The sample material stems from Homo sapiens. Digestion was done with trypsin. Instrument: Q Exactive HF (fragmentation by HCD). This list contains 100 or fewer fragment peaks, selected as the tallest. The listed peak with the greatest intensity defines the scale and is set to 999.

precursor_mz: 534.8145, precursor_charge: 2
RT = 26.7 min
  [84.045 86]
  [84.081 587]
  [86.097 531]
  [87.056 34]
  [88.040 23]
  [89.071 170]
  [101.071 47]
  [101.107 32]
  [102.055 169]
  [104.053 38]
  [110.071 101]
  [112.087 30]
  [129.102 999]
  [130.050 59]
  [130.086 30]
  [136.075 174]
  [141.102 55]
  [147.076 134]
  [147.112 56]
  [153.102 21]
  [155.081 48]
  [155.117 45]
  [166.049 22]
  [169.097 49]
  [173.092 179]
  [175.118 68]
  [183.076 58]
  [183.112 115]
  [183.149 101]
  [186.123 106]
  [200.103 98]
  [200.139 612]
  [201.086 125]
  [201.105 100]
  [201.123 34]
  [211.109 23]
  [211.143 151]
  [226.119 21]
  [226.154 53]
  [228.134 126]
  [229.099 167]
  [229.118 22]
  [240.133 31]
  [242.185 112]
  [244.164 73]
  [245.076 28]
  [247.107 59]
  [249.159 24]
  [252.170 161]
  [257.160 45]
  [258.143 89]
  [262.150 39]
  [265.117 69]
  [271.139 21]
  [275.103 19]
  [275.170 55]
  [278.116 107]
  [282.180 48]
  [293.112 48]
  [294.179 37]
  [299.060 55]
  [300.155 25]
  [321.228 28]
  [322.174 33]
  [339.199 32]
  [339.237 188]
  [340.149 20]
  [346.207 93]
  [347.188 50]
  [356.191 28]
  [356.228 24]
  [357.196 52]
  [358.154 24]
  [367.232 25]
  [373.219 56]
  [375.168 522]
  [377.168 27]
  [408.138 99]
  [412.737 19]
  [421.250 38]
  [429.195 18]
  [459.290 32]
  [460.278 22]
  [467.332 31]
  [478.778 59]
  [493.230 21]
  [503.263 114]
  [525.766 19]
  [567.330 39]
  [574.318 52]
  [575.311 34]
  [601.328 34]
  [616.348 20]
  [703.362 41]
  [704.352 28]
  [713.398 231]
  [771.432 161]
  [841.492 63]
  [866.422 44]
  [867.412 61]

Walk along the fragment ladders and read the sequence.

From precursor m/z 534.8145 and charge 2+, the neutral mass comes to 1067.614 Da.

Start at 19.018 (water plus a proton) and follow the y series from the C-terminus:
y1 147.076: +128.058 = Q
y2 278.116: +131.040 = M
y3 375.168: +97.052 = P
y4 503.263: +128.095 = K
y5 616.348: +113.085 = L/I
y6 713.398: +97.050 = P
y7 841.492: +128.094 = K
Delta mass, final y ion to intact peptide (MH+): 227.13 = maybe A + R, or L/I + N, or Q + V; order not shown

b series, reading in from the N-terminus, initial value a proton (1.007):
b2 228.134: +227.127 = maybe A + R, or L/I + N, or Q + V; order not shown
b3 356.228: +128.094 = K

That gives (227.127 Da)KPLKPMQ; these steps do not settle the rest. Read L as L or I.

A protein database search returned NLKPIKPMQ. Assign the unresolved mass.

Gap 227.127 -> NL (227.127)
Whole peptide: calculated 1067.616 Da, measured 1067.614.

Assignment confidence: confident, 99%
Fragment assignments: Imm-Q-NH3 = 84.045, Imm-K-NH3 = 84.081, Imm-L/I = 86.097, a1 = 87.056, Imm-Q = 101.071, Imm-K = 101.107, Imm-M = 104.053, y1-NH3 = 130.050, y1 = 147.076, a2 = 200.139, b2-NH3 = 211.109, b2 = 228.134, b5-NH3²⁺ = 275.170, y2 = 278.116, b3-NH3 = 339.199, int(LKP) = 339.237, b3 = 356.228, int(KPM) = 357.196, y3 = 375.168, y7-NH3²⁺ = 412.737, y7²⁺ = 421.250, int(KPIK) = 467.332, y4 = 503.263, int(PIKPM) = 567.330, y5 = 616.348, y6 = 713.398, y7 = 841.492